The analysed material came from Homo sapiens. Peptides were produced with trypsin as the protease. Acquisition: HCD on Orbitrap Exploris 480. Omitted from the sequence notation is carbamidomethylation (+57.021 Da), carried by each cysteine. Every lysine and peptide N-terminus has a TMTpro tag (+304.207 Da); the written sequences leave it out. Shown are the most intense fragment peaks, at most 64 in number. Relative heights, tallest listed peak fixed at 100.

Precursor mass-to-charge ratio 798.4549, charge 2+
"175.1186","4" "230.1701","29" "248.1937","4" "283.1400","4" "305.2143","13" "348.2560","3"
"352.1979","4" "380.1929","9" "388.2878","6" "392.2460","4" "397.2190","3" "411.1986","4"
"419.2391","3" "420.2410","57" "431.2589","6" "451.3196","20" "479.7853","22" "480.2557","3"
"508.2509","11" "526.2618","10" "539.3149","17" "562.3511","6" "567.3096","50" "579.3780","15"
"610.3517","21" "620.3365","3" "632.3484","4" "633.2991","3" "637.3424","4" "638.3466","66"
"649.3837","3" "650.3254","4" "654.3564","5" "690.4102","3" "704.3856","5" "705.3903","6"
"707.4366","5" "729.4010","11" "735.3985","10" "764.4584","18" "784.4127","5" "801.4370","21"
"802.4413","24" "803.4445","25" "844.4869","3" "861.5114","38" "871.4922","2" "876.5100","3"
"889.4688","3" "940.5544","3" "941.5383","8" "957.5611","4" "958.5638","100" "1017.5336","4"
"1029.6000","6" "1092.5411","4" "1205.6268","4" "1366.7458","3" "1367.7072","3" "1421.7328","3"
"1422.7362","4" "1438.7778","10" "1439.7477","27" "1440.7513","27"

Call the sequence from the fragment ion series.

The precursor appears at m/z 798.4549 with charge 2+; its neutral mass is 1594.895 Da.

Series: y; read from: C-terminus; start: water plus a proton (19.018):
y1 451.3196: +432.3018 = K(+304.21)
y2 579.3780: +128.0584 = Q
y3 707.4366: +128.0586 = Q
y4 764.4584: +57.0218 = G
y5 861.5114: +97.0530 = P
y6 958.5638: +97.0524 = P
y7 1029.6000: +71.0362 = A
Mass difference, last y ion to MH+: 566.30 = tentatively D + F, or M + M, after taking off the terminal +304.21, order unknown

b ladder from the N-terminus, baseline proton = 1.007:
b1 420.2410: +419.2337 = D with the terminal +304.21
b2 567.3096: +147.0686 = F
b3 638.3466: +71.0370 = A
b4 735.3985: +97.0519 = P
b6 889.4688: +154.0703 = tentatively G + P, order unknown
b7 1017.5336: +128.0648 = Q
Whole peptide (MH+, less water) minus the last b ion: 560.36 = tentatively K(+304.21) + Q, order unknown

The peptide matched here is DFAPPGQQK; its mass is calculated as 1594.896 Da.

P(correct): 99%
Fragment annotation: 283.1400 (internal PGQ) | 305.2143 (cleaved tag) | 380.1929 (internal PPGQ) | 392.2460 (a(1)) | 411.1986 (internal PGQQ) | 420.2410 (b(1)) | 431.2589 (y(5)++) | 451.3196 (y(1)) | 479.7853 (y(6)++) | 508.2509 (internal PPGQQ) | 539.3149 (a(2)) | 562.3511 (y(2)-NH3) | 567.3096 (b(2)) | 579.3780 (y(2)) | 610.3517 (a(3)) | 620.3365 (b(3)-H2O) | 638.3466 (b(3)) | 690.4102 (y(3)-NH3) | 707.4366 (y(3)) | 735.3985 (b(4)) | 764.4584 (y(4)) | 844.4869 (y(5)-NH3) | 861.5114 (y(5)) | 889.4688 (b(6)) | 941.5383 (y(6)-NH3) | 958.5638 (y(6)) | 1017.5336 (b(7)) | 1029.6000 (y(7))